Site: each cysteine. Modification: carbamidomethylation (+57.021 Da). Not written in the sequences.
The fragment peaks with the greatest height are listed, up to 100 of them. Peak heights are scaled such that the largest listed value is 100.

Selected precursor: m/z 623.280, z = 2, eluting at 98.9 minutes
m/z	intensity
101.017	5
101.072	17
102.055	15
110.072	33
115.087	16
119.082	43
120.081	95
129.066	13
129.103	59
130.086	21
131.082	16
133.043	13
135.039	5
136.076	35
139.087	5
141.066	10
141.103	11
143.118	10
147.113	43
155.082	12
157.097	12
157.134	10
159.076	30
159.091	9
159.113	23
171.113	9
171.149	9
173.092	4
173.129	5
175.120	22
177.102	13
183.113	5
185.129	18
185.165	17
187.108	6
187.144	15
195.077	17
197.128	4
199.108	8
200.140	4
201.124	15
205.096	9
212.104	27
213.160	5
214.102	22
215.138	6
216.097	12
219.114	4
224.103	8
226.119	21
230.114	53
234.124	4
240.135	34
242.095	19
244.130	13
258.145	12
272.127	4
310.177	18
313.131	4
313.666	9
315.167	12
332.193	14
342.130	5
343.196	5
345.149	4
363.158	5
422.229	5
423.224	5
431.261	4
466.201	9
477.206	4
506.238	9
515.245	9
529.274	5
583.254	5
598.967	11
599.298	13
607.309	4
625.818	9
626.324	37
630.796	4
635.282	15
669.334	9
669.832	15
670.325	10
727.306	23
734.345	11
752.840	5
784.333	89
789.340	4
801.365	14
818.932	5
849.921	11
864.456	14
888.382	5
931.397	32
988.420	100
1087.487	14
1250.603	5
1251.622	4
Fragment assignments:
mz,ion
120.081,imm. F
129.103,y1-H2O
130.086,y1-NH3
131.082,a2
133.043,imm. C(cam)
141.066,b2-H2O
147.113,y1
159.076,b2
226.119,internal SVG-H2O
240.135,b3-H2O
244.130,internal SVG
258.145,b3
315.167,b4
423.224,y3
466.201,y8^2
583.254,y4
727.306,y6
784.333,y7
931.397,y8
988.420,y9
1087.487,y10
Suggested sequence: ASVGFGGSCFQ(+0.98)K
Estimated probability: 99%
Mods: deamidation on Q11
Matched intensity: 42%
Cleavages seen: 8 of 11
From protein: UDP-glucose 6-dehydrogenase (UGDH, O60701)
Residues: 268-279
Organism: Homo sapiens
Order not shown by the fragments: A1-S2, G7-S8, F10-Q11

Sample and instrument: Species: Homo sapiens. Spectra were acquired by HCD fragmentation.